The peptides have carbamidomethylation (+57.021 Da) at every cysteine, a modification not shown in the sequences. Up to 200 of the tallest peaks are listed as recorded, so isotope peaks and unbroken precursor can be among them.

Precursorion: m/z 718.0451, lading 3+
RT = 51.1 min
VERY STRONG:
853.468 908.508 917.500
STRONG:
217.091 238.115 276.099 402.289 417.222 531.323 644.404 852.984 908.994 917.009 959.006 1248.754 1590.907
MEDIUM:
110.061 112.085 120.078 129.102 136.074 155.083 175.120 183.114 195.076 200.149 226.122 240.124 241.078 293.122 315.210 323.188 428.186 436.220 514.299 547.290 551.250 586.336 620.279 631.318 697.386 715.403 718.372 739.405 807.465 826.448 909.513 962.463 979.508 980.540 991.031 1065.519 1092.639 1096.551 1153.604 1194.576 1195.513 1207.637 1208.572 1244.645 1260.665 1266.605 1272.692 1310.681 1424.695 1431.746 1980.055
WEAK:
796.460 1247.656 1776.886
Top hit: ATM(ox)QNLNDRLATYLEKVR, very high
Formula: C91H154N28O30S; Share of listed intensity explained: 34%; Backbone bonds with an ion: 13 of 17; Species: Cyprinus carpio
What each peak is: 136.074 [Y immonium], 155.083 [b2-H2O], 175.120 [y1], 402.289 [y3], 514.299 [y4-NH3], 531.323 [y4], 644.404 [y5], 739.405 [y12 2+], 807.465 [y6], 852.984 [y14 2+], 908.508 [y7], 909.513 [y7 isotope], 917.009 [y15 2+], 1092.639 [y9], 1248.754 [y10], 1590.907 [y13], 1980.055 [y16]

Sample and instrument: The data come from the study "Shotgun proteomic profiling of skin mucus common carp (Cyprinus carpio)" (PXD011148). Sample source (organism): Cyprinus carpio. Sample conditions: material: skin mucus; treatment: Ichthyophthirius multifiliis exposure by cohabitation; time: 9 days post-exposure; group: exposed 9 days. Proteins were subjected to digestion with trypsin. Source instrument: TripleTOF 5600.